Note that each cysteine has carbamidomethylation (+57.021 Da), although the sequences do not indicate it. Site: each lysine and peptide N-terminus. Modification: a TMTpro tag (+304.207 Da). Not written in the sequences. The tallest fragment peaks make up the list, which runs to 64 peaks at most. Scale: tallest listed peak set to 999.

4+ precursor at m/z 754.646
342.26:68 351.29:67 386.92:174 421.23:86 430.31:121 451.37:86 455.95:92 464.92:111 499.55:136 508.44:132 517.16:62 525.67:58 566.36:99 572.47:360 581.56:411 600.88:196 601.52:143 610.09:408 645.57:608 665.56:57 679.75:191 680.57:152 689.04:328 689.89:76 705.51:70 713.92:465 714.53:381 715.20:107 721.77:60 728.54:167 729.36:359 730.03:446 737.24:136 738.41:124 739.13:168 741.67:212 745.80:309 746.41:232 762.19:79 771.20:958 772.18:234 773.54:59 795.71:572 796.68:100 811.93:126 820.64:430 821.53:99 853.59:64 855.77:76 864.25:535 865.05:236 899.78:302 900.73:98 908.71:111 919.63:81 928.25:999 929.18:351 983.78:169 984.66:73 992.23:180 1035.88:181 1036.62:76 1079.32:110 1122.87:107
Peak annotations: 451.37 y1 +K | 566.36 y2 +D | 853.59 y5 +SSL | 665.56 y9++ | 771.20 y11++ +NP | 820.64 y12++ +V | 864.25 y13++ +S | 899.78 y14++ +A | 928.25 y15++ +G | 992.23 y16++ +Q | 1035.88 y17++ +S | 1079.32 y18++ +S | 1122.87 y19++ +S | 351.29 b4++ | 386.92 b5++ +A | 430.31 b6++ +S | 517.16 b8++ +SS | 581.56 b9++ +Q | 610.09 b10++ +G | 645.57 b11++ +A | 689.04 b12++ +S | 795.71 b14++ +VN | 908.71 b16++ +PE | 721.77 b19+++ +PLH | 600.88 y8++ or b10-H2O++ | 713.92 y10++ or y18-H2O+++
Candidates:
- THSAASSSQGASVNPEPLHSSLDK, 0.99
Mods: only the fixed ones; Source protein: Hamartin (TSC1, Q92574); Protein positions: 519-542; Order not fixed by the main ion series: T1-A4, P17-H19, S20-L22

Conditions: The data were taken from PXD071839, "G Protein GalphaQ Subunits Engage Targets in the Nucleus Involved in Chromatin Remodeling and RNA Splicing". The sample was prepared from Homo sapiens. Experimental condition: strain: HEK293A; material: cells; extract: streptavidin pulldown of biotinylated proteins; multiplexed conditions: Galphaq(Q209L)-TurboID, Galphaq(wild type)-TurboID, TurboID-CaaX control. The enzyme used for digestion was trypsin. Fragmentation was carried out by CID, with Orbitrap Fusion as the instrument. MS2 resolution: low (0.5 m/z tolerance).